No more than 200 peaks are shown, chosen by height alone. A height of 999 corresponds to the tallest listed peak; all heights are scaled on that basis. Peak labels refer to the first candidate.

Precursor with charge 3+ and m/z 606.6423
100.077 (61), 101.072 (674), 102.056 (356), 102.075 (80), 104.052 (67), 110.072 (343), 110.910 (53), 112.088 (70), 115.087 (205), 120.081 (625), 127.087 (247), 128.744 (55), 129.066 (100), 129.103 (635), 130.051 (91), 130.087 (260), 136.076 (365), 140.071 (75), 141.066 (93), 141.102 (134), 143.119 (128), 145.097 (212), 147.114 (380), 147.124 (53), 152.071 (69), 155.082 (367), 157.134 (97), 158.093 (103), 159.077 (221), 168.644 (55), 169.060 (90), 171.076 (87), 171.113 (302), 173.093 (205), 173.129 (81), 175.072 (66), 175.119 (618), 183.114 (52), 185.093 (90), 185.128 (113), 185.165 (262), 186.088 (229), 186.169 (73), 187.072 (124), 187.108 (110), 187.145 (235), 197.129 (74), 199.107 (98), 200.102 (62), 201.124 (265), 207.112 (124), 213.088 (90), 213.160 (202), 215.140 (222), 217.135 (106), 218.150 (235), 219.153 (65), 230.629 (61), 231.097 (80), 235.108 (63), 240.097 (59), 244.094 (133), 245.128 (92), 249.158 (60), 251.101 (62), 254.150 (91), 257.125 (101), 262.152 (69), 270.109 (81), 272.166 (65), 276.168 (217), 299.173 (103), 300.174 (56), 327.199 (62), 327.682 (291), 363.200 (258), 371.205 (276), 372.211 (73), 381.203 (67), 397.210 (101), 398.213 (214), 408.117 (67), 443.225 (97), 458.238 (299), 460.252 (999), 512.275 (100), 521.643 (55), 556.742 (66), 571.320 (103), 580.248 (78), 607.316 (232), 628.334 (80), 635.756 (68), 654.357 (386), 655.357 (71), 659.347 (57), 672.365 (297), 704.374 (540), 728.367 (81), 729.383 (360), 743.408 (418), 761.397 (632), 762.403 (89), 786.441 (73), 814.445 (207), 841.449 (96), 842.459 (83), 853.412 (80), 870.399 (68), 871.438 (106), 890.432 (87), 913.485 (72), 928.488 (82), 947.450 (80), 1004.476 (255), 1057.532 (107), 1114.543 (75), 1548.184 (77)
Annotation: immonium E = 102.056, immonium R-NH3 = 112.088, immonium F = 120.081, y1-NH3 = 158.093, y1 = 175.119, internal AGG = 186.088, internal AAG = 200.102, y4++ = 230.629, internal GGE = 244.094, y2-NH3 = 245.128, internal AAGG = 257.125, y2 = 262.152, b6-H2O++ = 327.682, y3 = 363.200, b3 = 371.205, b3 M+1 = 372.211, y7++ = 381.203, y4-NH3 = 443.225, b4 = 458.238, y4 = 460.252, b5 = 571.320, b6-H2O = 654.357, b6-H2O M+1 = 655.357, b6 = 672.365, y6 = 704.374, b15++ = 728.367, b7 = 743.408, y7 = 761.397, y7 M+1 = 762.403, b8 = 814.445, y8 = 890.432, b10 = 928.488, y9 = 947.450, y10 = 1004.476, b11 = 1057.532, b12 = 1114.543
Possible sequences:
  RVDSITAAGGEGPFPTSR (confidence 0.99)
Mods: none
Elemental formula: C77H124N24O27
Cleavages seen: 14 of 17
Species: Homo sapiens
Neutral mass: 1816.905 Da
Residues the ladder does not order: R1-D3, P13-F14

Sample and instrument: In terms of species, the sample is from Homo sapiens. Conditions of this sample: strain: primary human umbilical vein endothelial cells (HUVEC); material: cells; extract: nuclear protein fraction; treatment: untreated control; method: Q Exactive, data-dependent label-free. The peptides come from proteins digested with trypsin. Fragmentation = HCD.